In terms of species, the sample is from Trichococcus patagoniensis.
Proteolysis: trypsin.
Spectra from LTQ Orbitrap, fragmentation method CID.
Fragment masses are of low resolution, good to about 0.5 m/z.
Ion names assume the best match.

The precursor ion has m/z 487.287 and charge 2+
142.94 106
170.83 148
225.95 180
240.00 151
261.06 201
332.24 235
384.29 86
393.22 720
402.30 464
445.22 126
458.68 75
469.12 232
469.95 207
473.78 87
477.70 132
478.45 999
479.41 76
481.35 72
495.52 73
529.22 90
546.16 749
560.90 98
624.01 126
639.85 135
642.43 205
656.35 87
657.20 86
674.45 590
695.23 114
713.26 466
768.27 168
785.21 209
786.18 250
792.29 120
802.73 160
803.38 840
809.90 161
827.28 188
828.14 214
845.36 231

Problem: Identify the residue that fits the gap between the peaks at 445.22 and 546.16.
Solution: For a gap of 100.94, the match is threonine (T), with residue mass 101.05.

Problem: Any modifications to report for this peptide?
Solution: No.

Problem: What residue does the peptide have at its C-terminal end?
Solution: The residue is lysine (K).

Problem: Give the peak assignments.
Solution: y2 +NK at 261.06, y3 +A at 332.24, y4 +I at 445.22, y5 +T at 546.16, y6 +K at 674.45, y7 +E at 803.38, y7^2 at 402.30, y8^2 +I at 458.68, b2 +GI at 170.83, b5 +EKT at 529.22, b6 +I at 642.43, b7 +A at 713.26, b8 +N at 827.28, y6-H2O at 656.35, b7-H2O at 695.23, a2 at 142.94, parent-H2O^2 at 478.45

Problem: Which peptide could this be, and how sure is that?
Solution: {"GIEKTIANK": "secure, 99%"}

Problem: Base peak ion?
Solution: The identity of the m/z 478.45 peak is parent-H2O^2: the whole peptide after loss of water.

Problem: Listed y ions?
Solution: y2, y3, y4, y5, y6, y7 and y8.

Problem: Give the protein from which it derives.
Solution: Isocitrate dehydrogenase [NADP] (C8U37_101225, A0A2T5IRE4), residues 385 to 393.